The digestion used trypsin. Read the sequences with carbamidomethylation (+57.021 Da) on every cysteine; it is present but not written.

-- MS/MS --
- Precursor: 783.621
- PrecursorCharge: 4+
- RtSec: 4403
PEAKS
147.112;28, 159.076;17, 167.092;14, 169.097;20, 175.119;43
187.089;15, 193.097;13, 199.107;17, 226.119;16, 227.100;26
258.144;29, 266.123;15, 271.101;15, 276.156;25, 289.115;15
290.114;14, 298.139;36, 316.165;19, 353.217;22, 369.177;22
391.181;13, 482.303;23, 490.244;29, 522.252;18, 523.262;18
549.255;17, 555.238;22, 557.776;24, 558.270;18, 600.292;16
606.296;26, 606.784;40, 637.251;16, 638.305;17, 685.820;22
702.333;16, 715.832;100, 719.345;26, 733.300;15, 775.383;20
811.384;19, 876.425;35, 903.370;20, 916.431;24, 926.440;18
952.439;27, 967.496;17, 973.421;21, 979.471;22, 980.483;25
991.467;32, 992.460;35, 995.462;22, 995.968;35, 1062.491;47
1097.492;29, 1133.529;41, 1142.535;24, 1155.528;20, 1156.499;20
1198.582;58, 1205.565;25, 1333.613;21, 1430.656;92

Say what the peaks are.
y1+ +K (147.112), y2+ +E (276.156), y3+ +D (391.181), y4+ +V (490.244), y7+ +EEK (876.425), y8+ +D (991.467), y9+ +A (1062.491), y10+ +A (1133.529), y12+ +EA (1333.613), y13+ +P (1430.656), y13++ (715.832), y17++ (916.431), y19++ +SA (995.462), b2+ +AP (169.097), b3+ +F (316.165), b6+ +ANH (638.305), b10+ (979.471), b11+ +Y (1142.535), y2-H2O+ (258.144), y3-H2O++ (187.089), int. SA (159.076), int. PE-CO (199.107), int. PE (227.100), int. SSN-H2O (271.101), int. SSN (289.115), int. PEA (298.139), int. PEAA (369.177), int. PEAAAD (555.238), b10+ isotope (980.483), y19++ isotope (995.968)

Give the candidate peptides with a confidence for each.
* APFANHLGNGYSASSNLPEAAADEEKVDEK [confident, 99%]

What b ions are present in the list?
b2, b3, b6, b10 and b11.